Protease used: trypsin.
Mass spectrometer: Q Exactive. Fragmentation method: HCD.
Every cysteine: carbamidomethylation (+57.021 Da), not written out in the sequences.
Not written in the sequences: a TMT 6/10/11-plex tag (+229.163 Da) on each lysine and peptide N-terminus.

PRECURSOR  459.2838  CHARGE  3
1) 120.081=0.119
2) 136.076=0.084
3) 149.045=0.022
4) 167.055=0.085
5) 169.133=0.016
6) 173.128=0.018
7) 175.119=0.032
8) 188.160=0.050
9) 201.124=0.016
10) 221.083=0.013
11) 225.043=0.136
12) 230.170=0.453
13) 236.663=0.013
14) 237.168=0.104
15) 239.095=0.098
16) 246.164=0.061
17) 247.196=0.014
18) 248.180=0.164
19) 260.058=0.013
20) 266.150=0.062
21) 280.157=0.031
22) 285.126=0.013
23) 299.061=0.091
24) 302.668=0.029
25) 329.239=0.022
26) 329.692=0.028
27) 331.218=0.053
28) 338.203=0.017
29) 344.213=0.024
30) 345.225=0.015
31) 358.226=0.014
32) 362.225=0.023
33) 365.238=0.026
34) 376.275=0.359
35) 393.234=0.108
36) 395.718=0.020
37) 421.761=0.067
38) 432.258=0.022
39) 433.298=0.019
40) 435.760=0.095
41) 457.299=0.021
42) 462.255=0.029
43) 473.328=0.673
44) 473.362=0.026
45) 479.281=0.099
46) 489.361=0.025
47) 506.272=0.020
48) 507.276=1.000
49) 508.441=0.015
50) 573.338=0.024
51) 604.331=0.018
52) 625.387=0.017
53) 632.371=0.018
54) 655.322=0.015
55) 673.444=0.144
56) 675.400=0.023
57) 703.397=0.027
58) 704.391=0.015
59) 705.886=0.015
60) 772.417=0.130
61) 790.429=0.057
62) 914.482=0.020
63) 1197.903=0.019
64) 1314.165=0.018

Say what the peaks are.
376.275 y1
473.328 y2
237.168 y2^2
673.444 y4
393.234 b1
507.276 b2
604.331 b3
703.397 b4
790.429 b5
772.417 b5-H2O
365.238 a1
479.281 a2
675.400 a4
173.128 int(SL-CO)
201.124 int(SL)
136.076 immonium Y
230.170 intact tag

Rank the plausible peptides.
YNPVSLPK (confidence 99%)